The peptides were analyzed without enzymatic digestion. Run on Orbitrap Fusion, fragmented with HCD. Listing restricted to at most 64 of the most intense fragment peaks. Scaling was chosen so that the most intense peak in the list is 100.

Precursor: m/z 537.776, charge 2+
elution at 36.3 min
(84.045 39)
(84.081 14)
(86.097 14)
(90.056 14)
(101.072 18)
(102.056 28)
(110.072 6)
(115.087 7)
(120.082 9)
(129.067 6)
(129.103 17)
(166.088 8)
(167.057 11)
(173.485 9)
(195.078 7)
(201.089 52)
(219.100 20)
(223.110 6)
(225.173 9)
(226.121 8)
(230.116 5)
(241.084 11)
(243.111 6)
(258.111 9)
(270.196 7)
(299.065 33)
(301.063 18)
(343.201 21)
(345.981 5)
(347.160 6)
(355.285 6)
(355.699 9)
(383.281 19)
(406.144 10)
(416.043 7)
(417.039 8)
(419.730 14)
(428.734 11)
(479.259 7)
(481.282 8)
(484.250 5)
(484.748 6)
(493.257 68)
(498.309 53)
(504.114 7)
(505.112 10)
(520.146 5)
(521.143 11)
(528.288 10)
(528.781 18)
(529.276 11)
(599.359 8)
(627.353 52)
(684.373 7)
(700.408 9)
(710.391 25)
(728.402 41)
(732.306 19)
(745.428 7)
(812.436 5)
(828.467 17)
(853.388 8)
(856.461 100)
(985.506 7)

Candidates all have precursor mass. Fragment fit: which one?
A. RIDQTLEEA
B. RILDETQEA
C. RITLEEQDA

Choose B, RILDETQEA.

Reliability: near certain, 99%
Assignments: 90.056 y1 | 219.100 y2 | 347.160 y3 | 270.196 b2 | 383.281 b3 | 498.309 b4 | 627.353 b5 | 728.402 b6 | 856.461 b7 | 428.734 b7++ | 985.506 b8 | 493.257 b8++ | 201.089 y2-H2O | 481.282 b4-NH3 | 710.391 b6-H2O | 355.699 b6-H2O++ | 419.730 b7-H2O++ | 484.250 b8-H2O++ | 484.748 b8-NH3++ | 355.285 a3 | 599.359 a5 | 700.408 a6 | 828.467 a7 | 230.116 internal TQ | 258.111 internal QE | 84.045 immonium E-H2O | 86.097 immonium L/I | 101.072 immonium Q | 102.056 immonium E